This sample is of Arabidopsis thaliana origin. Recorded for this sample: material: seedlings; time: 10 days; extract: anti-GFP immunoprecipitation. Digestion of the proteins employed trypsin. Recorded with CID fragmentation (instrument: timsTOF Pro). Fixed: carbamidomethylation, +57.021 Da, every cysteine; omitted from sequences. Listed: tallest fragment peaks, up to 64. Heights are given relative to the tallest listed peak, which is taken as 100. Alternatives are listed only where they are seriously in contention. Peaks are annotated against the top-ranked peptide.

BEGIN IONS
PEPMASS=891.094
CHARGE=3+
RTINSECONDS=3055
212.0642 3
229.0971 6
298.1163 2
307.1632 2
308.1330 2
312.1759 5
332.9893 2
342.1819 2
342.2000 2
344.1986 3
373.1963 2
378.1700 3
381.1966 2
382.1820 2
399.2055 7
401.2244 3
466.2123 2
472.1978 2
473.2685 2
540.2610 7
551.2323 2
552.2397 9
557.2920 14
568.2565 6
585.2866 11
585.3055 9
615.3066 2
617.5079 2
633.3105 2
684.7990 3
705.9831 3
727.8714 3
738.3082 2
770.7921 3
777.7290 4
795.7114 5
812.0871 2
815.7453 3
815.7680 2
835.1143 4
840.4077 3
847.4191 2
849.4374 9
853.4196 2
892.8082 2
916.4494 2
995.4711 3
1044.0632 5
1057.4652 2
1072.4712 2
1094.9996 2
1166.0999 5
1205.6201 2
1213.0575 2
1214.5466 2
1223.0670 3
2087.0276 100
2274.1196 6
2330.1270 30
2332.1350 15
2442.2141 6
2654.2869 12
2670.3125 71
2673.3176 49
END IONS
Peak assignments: 585.3055 -> y4; 849.4374 -> y14++; 2330.1270 -> y19; 229.0971 -> b2; 342.1819 -> b3; 399.2055 -> b4; 585.2866 -> b5; 2087.0276 -> b18; 381.1966 -> b4-H2O; 382.1820 -> b4-NH3; 568.2565 -> b5-NH3; 557.2920 -> a5
ID: NNLGWPYEPFQVPDDVKSHWSR, probability 90%
Modifications: none | Chemical formula: C123H171N33O35 | Share of listed intensity explained: 41% | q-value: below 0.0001 | Neutral mass: 2670.260 Da | Order not fixed by the main ion series: P6-E8, P9-S18, H19-R22